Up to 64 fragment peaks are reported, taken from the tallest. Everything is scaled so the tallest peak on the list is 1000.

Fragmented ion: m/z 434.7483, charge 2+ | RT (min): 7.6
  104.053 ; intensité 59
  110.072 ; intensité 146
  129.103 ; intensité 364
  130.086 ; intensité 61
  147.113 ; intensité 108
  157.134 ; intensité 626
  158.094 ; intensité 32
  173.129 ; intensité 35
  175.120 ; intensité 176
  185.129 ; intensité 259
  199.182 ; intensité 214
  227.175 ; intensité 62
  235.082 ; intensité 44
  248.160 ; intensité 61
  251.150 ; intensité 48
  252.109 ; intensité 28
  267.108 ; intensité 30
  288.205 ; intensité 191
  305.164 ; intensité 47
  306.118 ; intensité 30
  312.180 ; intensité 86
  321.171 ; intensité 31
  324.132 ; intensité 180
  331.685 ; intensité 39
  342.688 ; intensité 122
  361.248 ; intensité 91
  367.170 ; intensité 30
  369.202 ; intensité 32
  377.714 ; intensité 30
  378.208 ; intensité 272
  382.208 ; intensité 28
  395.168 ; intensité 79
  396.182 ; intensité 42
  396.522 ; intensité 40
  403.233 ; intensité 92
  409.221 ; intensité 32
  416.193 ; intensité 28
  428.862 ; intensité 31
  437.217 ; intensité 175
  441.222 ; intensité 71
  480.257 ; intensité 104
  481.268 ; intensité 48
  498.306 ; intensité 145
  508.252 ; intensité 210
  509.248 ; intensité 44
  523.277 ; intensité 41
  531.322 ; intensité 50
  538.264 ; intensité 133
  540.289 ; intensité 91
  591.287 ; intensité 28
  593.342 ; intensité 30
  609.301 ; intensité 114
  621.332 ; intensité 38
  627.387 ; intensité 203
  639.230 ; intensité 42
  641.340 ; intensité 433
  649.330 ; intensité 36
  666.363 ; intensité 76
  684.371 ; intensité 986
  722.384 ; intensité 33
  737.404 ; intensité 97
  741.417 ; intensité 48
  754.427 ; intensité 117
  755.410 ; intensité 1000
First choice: LAGEHLTK [0.99]
Modifications: none
Bond coverage: 6 of 7
From protein: Molybdopterin molybdenumtransferase (DEACI_2566, A0A8S0Y3B0)
Neutral mass: 867.482 Da
Termini: one end was not made by the enzyme
Stretches of unproven order: G3-E4
Explained peaks: {"y(1) +K": 147.113, "y(2) +T": 248.160, "y(3) +L": 361.248, "y(4) +H": 498.306, "y(6) +GE": 684.371, "y(6)^2+": 342.688, "y(7) +A": 755.410, "y(7)^2+": 378.208, "b(2) +LA": 185.129, "b(5) +GEH": 508.252, "b(6) +L": 621.332, "b(7) +T": 722.384, "y(1)-18": 129.103, "y(1)-17": 130.086, "y(6)-18": 666.363, "y(7)-18": 737.404, "y(7)-18^2+": 369.202, "a(2)": 157.134, "a(5)": 480.257, "a(6)": 593.342, "internal HL": 251.150, "internal EH": 267.108, "internal GEH-18": 306.118, "internal GEH": 324.132, "internal AGEH": 395.168, "internal GEHL": 437.217, "immonium H": 110.072}

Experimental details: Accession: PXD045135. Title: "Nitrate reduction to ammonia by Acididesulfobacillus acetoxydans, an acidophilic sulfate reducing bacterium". This sample is of Acididesulfobacillus acetoxydans origin. Experimental condition: strain: DSM 29876; material: cells; medium: anoxic basal medium with glycerol and yeast extract; time: mid-exponential phase; treatment: nitrate as electron acceptor (20 mM nitrate). Proteins were subjected to digestion with trypsin. The instrument in this experiment was Orbitrap Exploris 480; ions were fragmented by HCD.